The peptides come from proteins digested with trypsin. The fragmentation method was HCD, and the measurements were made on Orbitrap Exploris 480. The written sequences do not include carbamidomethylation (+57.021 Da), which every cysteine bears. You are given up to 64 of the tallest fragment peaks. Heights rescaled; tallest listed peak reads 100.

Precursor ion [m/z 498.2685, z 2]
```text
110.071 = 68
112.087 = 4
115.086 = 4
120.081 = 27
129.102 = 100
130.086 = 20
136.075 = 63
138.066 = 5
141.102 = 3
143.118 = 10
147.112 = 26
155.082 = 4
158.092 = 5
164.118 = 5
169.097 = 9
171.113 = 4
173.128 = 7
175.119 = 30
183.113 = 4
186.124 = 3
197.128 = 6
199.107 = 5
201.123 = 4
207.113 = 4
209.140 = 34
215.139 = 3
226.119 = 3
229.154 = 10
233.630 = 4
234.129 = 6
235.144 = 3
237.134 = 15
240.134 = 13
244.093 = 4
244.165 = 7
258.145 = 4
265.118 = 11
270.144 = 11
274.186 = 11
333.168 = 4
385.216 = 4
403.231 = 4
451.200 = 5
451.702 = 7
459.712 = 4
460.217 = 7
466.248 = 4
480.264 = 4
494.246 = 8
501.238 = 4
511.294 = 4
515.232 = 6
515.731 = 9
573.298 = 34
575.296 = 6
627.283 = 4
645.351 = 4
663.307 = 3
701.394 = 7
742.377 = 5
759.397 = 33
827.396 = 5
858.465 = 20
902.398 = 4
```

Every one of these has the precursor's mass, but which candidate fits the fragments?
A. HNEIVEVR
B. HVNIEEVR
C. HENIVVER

Answer: B

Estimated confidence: firm, 99%
What each peak is: 110.071 (immonium H), 209.140 (a2), 759.397 (y6), 175.119 (y1), 858.465 (y7), 237.134 (b2), 274.186 (y2), 575.296 (b5-H2O), 742.377 (y6-NH3), 158.092 (y1-NH3), 385.216 (y3-H2O), 112.087 (immonium R-NH3), 645.351 (y5), 403.231 (y3), 333.168 (b3-H2O)